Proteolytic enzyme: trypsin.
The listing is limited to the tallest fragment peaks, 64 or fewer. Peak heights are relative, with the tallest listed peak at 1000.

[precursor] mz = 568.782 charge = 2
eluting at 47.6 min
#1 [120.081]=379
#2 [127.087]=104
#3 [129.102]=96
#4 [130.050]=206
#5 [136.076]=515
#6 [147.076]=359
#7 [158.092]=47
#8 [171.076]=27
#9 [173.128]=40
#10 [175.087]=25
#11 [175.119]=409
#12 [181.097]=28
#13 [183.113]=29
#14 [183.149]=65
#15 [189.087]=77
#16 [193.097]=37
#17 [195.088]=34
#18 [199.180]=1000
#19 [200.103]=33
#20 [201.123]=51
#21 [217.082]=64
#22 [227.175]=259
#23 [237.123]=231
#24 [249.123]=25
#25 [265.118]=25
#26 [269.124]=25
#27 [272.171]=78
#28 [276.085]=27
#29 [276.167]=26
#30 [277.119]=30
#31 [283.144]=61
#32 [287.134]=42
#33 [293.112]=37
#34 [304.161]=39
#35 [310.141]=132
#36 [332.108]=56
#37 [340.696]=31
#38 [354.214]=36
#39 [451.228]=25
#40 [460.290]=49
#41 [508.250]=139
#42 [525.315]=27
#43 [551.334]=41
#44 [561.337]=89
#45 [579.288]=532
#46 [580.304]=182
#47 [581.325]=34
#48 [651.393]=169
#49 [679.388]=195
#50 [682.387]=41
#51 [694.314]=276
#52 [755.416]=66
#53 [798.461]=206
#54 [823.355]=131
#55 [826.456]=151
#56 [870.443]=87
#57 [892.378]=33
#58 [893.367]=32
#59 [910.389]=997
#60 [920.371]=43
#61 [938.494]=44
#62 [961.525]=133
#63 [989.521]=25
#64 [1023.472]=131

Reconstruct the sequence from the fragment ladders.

The 2+ precursor at m/z 568.782 corresponds to a neutral mass of 1135.549 Da.

For the y series, read from the C-terminus and start from water plus a proton (19.018):
y1 175.119: +156.101 = R
y2 304.161: +129.042 = E
y3 451.228: +147.067 = F
y4 508.250: +57.022 = G
y5 579.288: +71.038 = A
y6 694.314: +115.026 = D
y7 823.355: +129.041 = E
y8 910.389: +87.034 = S
y9 1023.472: +113.083 = L/I
What remains between the final y ion and the whole peptide (MH+)? 113.08 = L/I

LLSEDAGFER is the matched peptide, and its calculated mass is 1135.551 Da. The mass differences alone cannot distinguish L from I.

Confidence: 99%
Assigned peaks: imm(F) at 120.08; y1-17 at 158.09; internal LS-28 at 173.13; y1 at 175.12; internal LS-18 at 183.11; internal SE-28 at 189.09; a2 at 199.18; internal LS at 201.12; internal SE at 217.08; b2 at 227.18; internal FE-28 at 249.12; internal FE at 277.12; y2-17 at 287.13; y2 at 304.16; internal SED at 332.11; y3 at 451.23; y4 at 508.25; y5 at 579.29; y6 at 694.31; y7 at 823.36; y8-18 at 892.38; y8-17 at 893.37; y8 at 910.39; y9 at 1023.47